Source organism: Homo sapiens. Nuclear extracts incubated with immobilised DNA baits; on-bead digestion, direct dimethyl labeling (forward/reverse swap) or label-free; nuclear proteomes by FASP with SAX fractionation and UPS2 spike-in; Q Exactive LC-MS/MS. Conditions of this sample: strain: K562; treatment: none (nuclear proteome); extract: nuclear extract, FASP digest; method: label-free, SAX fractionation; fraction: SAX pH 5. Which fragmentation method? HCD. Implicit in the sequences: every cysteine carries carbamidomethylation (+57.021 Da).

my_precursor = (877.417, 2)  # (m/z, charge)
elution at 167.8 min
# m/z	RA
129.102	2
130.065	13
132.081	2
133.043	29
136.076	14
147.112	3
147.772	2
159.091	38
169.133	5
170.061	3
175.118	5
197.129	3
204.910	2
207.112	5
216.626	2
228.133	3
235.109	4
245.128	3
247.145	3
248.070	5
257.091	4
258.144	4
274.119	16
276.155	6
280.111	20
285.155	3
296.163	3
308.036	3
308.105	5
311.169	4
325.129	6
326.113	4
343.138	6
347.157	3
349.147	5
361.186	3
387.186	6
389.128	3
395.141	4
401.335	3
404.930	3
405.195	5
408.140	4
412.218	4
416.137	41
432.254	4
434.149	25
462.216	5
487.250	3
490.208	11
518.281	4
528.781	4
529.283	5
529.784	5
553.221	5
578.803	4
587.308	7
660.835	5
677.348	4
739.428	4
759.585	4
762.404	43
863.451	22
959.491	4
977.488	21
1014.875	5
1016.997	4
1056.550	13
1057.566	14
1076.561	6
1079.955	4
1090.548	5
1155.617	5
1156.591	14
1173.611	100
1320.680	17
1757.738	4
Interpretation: WSCFPVNTPFLEEK
P(correct): 99%
Calculated mass: 1752.8181 Da; Intensity explained: 68%; Bond coverage: 11 of 13; Protein: General transcription factor IIH subunit 1 (GTF2H1, P32780); Protein positions: 476-489; Protein's organism: Homo sapiens; Order not fixed by the main ion series: W1-S2, P9-F10
Ion assignments: y1-18 129.102 | immonium C(cam) 133.043 | y1 147.112 | immonium W 159.091 | PV-28 internal 169.133 | PV internal 197.129 | FP internal 245.128 | SC internal 248.070 | y2-18 258.144 | b2 274.119 | y2 276.155 | CF-28 internal 280.111 | CF internal 308.105 | PVN internal 311.169 | y3-18 387.186 | y3 405.195 | PVNT internal 412.218 | b3-18 416.137 | b3 434.149 | y4 518.281 | y9-18^2+ 529.784 | y10-17^2+ 578.803 | y10^2+ 587.308 | y6 762.404 | y7 863.451 | y8-18 959.491 | y8 977.488 | y9 1076.561 | y10-17 1156.591 | y10 1173.611 | y11 1320.680